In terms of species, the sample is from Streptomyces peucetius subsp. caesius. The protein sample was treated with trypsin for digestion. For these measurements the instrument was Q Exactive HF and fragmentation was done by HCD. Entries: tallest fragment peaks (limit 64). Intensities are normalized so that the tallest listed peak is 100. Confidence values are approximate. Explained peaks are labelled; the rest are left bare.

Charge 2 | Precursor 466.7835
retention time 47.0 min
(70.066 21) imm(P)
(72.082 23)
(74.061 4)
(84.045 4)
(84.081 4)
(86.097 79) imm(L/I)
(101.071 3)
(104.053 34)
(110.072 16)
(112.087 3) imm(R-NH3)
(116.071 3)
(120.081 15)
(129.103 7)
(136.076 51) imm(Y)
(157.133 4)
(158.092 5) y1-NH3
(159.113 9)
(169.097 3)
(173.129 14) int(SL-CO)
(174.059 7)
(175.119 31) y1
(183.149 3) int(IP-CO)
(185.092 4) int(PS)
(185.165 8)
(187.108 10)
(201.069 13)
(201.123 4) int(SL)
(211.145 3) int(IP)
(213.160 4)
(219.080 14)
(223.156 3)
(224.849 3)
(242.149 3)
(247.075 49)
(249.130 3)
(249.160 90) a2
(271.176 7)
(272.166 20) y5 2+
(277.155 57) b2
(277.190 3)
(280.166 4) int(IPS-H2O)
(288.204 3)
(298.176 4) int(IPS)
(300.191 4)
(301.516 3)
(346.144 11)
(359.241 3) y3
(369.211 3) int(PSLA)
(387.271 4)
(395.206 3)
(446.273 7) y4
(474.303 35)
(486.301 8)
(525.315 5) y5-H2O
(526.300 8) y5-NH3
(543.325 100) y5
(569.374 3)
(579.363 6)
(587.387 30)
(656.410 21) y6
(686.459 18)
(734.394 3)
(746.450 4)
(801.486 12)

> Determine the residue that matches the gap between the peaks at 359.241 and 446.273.
The two peaks differ by 87.032; this matches serine (S), residue mass 87.032.

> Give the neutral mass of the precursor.
Neutral mass = 2 × (m/z − 1.00728) = 931.552 Da.

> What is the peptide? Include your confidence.
YLIPSLAR
Confidence: 95%
Further peaks fit a co-eluting peptide: MDVISVIR (2+), giving 247.08: b2, 288.20: y2, 346.14: b3, 387.27: y3, 474.30: y4, 587.39: y5, 686.46: y6, 801.49: y7